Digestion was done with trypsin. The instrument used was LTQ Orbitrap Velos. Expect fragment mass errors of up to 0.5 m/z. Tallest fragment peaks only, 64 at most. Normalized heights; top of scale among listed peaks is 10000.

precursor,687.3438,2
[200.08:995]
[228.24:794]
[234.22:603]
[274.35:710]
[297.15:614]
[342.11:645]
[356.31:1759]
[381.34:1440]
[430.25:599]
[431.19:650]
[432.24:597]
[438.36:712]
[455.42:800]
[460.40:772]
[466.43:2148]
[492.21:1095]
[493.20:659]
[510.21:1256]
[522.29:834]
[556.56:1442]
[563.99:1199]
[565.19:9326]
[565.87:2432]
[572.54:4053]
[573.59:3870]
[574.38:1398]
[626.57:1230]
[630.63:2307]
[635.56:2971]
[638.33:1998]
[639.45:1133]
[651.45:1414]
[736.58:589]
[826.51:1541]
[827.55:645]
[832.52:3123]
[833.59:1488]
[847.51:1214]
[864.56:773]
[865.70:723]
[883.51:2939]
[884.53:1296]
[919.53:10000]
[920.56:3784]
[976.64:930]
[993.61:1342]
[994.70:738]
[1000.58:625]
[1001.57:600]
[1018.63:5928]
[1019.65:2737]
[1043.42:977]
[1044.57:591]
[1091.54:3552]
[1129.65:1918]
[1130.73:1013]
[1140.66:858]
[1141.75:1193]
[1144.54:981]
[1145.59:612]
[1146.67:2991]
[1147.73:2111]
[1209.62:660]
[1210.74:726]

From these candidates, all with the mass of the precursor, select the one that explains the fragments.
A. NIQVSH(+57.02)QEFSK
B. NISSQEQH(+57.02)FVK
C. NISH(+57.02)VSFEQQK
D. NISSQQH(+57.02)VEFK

NIQVSH(+57.02)QEFSK, option A.

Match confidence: probable
Assignments: 228.24 -> b2, 234.22 -> y2, 356.31 -> b3, 381.34 -> y3, 438.36 -> b4-NH3, 455.42 -> b4, 460.40 -> y7^2, 630.63 -> y10^2, 638.33 -> y5, 736.58 -> b6, 832.52 -> y6, 833.59 -> y6 iso1, 847.51 -> b7-NH3, 864.56 -> b7, 919.53 -> y7, 920.56 -> y7 iso1, 976.64 -> b8-NH3, 993.61 -> b8, 994.70 -> b8 iso1, 1000.58 -> y8-H2O, 1018.63 -> y8, 1019.65 -> y8 iso1, 1129.65 -> y9-NH3, 1130.73 -> y9-NH3 iso1, 1140.66 -> b9, 1146.67 -> y9, 1147.73 -> y9 iso1, 1209.62 -> b10-H2O, 1210.74 -> b10-NH3